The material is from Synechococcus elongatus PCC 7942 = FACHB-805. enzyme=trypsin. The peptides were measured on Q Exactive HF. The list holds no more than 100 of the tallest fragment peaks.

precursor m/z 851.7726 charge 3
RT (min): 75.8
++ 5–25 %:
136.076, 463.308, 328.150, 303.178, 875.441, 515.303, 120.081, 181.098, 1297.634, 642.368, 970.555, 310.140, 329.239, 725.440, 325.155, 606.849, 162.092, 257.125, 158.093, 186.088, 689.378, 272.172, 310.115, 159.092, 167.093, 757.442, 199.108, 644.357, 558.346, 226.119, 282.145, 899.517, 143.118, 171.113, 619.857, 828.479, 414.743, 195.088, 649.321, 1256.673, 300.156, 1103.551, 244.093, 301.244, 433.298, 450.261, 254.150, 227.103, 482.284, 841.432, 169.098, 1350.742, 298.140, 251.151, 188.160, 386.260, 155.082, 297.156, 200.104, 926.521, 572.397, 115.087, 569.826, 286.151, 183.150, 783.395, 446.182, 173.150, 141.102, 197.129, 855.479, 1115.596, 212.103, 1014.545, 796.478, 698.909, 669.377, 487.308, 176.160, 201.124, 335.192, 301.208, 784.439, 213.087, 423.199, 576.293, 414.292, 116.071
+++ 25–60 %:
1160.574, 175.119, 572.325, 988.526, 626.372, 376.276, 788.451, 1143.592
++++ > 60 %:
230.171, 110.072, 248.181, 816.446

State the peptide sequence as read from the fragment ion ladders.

Converting the precursor at m/z 851.7726 (3+) to neutral mass gives 2552.296 Da.

Series: y; read from: C-terminus; start: water plus a proton (19.018):
y1 175.119: +156.101 = R
y2 303.178: +128.059 = Q
y4 576.293: +273.115 = possibly C(+57.02) + L/I, or S + W (order not shown)
y5 689.378: +113.085 = L/I
y ion 875.441: +186.063 = possibly W, or A + D, or E + G (order not shown)
y ion 988.526: +113.085 = L/I
y ion 1103.551: +115.025 = D
y ion 1160.574: +57.023 = G
y ion 1297.634: +137.060 = H
Gap between the last y ion and the whole peptide (MH+): 1255.67 = a gap, left open

b ladder as read from the N-terminus, with a proton (1.007) as the base:
b1 329.239: +328.232 = V with the terminal +229.16
b2 386.260: +57.021 = G
b3 515.303: +129.043 = E
b4 572.325: +57.022 = G
b5 669.377: +97.052 = P
b6 816.446: +147.069 = F
b8 1014.545: +198.099 = possibly P + T (order not shown)
b9 1143.592: +129.047 = E
b10 1256.673: +113.081 = L/I

Sequence with mass gaps: (tmt)-VGEGPF{198.099}ELHGDL{186.063}L{273.115}QR. I and L are not distinguished.

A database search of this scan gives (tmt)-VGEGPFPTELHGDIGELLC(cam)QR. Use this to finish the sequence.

198.099 Da is PT, whose residues add up to 198.100.
186.063 Da is GE, whose residues add up to 186.064.
273.115 Da is LC(cam), whose residues add up to 273.115.
The peptide's calculated mass is 2552.290 Da.

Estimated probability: 99%
Ion assignments: 230.171 whole tag, 110.072 imm H, 816.446 b6, 1160.574 y10, 175.119 y1, 572.325 b4, 988.526 y8, 788.451 a6, 1143.592 b9, 328.150 internal-PTE, 303.178 y2, 875.441 y7, 515.303 b3, 120.081 imm F, 1297.634 y11, 310.140 internal-PTE-H2O, 329.239 b1, 158.093 y1-NH3, 689.378 y5, 310.115 internal-HGD, 282.145 internal-IGE-H2O, 649.321 y11 2+, 1256.673 b10, 300.156 internal-IGE, 1103.551 y9, 244.093 internal-GEG, 301.244 a1, 386.260 b2, 286.151 y2-NH3, 783.395 b13 2+, 446.182 y3-NH3, 1115.596 a9, 1014.545 b8, 669.377 b5, 487.308 a3, 423.199 internal-LHGD, 576.293 y4